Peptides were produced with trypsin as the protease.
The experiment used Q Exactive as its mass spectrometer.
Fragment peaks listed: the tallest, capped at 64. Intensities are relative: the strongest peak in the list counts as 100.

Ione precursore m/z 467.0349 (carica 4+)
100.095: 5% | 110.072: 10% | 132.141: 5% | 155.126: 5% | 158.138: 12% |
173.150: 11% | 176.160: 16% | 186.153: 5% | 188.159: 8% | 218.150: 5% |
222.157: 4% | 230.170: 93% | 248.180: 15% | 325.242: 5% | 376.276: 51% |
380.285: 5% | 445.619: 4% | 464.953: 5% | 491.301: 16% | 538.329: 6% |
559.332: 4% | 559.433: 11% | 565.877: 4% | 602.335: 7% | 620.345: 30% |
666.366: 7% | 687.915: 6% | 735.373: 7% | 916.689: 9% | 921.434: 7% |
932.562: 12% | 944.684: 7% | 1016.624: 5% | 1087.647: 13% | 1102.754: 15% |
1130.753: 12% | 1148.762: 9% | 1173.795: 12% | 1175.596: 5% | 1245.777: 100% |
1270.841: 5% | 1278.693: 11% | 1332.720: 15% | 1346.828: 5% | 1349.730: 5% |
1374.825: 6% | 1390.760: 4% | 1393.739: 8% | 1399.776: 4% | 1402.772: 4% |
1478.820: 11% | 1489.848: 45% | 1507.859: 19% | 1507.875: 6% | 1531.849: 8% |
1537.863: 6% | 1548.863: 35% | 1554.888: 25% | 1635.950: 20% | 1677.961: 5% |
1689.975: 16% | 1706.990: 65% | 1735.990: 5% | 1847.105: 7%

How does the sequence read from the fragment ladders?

From precursor m/z 467.0349 and charge 4+, the neutral mass comes to 1864.110 Da.

y ions in order from the C-terminus, measured from water plus a proton (19.018):
y1 376.276: +357.258 = K(+229.16)
y2 491.301: +115.025 = D
y3 620.345: +129.044 = E
y4 735.373: +115.028 = D
y? 921.434: +186.061 = a mass that would fit W, or A + D, or E + G
y? 1278.693: +357.259 = K(+229.16)
Subtracting the last y ion from MH+: 586.42 = K(+229.16) with the terminal +229.16

For the b series, read from the N-terminus and start from a proton (1.007):
b2 944.684: +943.677 = possibly K(+229.16) + K(+229.16), after taking off the terminal +229.16
b? 1130.753: +186.069 = a mass that would fit W, or A + D, or E + G
b? 1245.777: +115.024 = D
b? 1374.825: +129.048 = E
b? 1489.848: +115.023 = D
Interval from the last b ion to the full peptide (MH+ less H2O): 357.26 = K(+229.16)

These steps get as far as [TMT6plex]-K[TMT6plex]K[TMT6plex][gap 186.069]DEDK[TMT6plex], leaving the gaps open.

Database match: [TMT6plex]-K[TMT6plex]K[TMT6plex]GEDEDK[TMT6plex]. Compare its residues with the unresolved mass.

Gap 186.069 -> GE (186.064)
Total: 1864.108 Da calculated, 1864.110 Da from the precursor.

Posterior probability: 0.99
Assignments: 230.170: whole tag | 376.276: y1 | 491.301: y2 | 559.433: a1 | 565.877: b4^2+ | 602.335: y3-18 | 620.345: y3 | 687.915: b6^2+ | 735.373: y4 | 916.689: a2 | 921.434: y6 | 944.684: b2 | 1102.754: a4 | 1130.753: b4 | 1245.777: b5 | 1278.693: y7 | 1346.828: a6 | 1374.825: b6 | 1489.848: b7